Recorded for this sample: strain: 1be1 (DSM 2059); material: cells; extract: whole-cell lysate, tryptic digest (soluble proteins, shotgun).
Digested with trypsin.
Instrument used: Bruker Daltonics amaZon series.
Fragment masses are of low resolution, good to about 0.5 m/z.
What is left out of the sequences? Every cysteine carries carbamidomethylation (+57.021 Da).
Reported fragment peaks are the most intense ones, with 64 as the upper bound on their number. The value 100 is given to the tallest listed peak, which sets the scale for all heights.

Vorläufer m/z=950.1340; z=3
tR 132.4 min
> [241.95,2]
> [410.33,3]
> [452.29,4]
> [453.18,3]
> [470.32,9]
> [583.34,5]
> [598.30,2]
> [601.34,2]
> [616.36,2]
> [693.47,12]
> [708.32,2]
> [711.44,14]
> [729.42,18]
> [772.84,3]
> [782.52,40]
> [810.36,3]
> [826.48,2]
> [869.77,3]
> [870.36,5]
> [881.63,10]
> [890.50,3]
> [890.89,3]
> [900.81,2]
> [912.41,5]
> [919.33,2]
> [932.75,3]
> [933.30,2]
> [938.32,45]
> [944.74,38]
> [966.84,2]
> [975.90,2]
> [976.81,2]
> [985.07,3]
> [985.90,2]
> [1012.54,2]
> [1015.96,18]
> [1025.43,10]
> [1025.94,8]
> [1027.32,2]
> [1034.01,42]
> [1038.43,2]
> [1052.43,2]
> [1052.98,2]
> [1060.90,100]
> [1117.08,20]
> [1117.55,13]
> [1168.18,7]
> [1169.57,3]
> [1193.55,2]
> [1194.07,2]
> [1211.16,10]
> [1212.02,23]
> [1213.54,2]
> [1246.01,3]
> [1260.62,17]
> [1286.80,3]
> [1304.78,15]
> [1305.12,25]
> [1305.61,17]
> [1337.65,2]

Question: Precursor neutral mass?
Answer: The m/z less the proton mass (1.00728), all multiplied by 3, is 2847.380 Da.

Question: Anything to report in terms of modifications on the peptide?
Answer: No, none to report.

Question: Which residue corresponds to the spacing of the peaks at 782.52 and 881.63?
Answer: Subtraction gives 99.11, which matches the residue mass of valine (V) (99.07).

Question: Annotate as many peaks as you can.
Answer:
mz,ion
410.33,b4-H2O+
616.36,b6+
711.44,b7-H2O+
729.42,b7+
782.52,y7+
810.36,b15++
826.48,b8+
881.63,y8+
890.50,y16++
1012.54,y9+
1025.43,b19-H2O++ or b19-NH3++
1034.01,b19++
1060.90,y19++
1117.08,y20++
1211.16,y22++
1260.62,y23++
1286.80,y12+

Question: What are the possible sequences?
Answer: IQSVSTIPNEEHVQGGCMVPVNLLAR
Estimated confidence: 99%

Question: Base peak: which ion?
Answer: You are looking at y19++ at m/z 1060.90, which corresponds to the last 19 residues (PNEEHVQGGCMVPVNLLAR), charge 2+.